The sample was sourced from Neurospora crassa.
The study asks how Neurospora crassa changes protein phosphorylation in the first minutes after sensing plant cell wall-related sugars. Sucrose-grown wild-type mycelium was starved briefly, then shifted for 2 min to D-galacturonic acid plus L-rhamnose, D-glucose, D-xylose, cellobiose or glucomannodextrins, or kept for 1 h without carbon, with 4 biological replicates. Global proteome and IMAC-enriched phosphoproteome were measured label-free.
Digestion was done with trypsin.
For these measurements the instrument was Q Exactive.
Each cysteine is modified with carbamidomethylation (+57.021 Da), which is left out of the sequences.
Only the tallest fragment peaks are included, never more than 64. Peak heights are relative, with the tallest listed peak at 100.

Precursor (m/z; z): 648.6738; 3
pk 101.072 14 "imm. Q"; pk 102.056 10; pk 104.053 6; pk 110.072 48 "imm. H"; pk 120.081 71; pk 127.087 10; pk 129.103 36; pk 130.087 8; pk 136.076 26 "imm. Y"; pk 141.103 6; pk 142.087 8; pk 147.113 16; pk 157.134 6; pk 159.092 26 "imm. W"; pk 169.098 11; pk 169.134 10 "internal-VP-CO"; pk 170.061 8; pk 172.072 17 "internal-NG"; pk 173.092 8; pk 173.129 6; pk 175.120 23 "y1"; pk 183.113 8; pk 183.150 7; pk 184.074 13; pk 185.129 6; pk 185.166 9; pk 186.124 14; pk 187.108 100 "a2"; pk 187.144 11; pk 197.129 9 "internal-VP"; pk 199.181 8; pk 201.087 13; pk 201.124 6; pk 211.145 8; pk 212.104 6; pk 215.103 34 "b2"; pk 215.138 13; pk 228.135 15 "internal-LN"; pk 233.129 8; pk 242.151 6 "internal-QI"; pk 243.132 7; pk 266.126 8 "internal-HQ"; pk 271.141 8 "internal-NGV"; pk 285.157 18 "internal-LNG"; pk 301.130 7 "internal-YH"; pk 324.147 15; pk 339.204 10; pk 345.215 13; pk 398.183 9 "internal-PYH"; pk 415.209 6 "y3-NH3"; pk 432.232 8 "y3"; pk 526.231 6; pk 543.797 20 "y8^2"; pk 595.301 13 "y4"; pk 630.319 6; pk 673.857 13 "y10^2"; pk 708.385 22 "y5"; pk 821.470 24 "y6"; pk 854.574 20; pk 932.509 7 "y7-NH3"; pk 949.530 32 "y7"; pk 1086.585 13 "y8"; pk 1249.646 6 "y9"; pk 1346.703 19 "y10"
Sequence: DVLNGVPYHQILYAWR, 0.99
Elemental formula: C92H134N24O23
Theoretical neutral mass: 1943.0054 Da
Mass error: -3.0 ppm
Organism: Neurospora crassa
Neutral mass: 1943.000 Da
Order taken from the database: D1-V2, L3-V6, A14-W15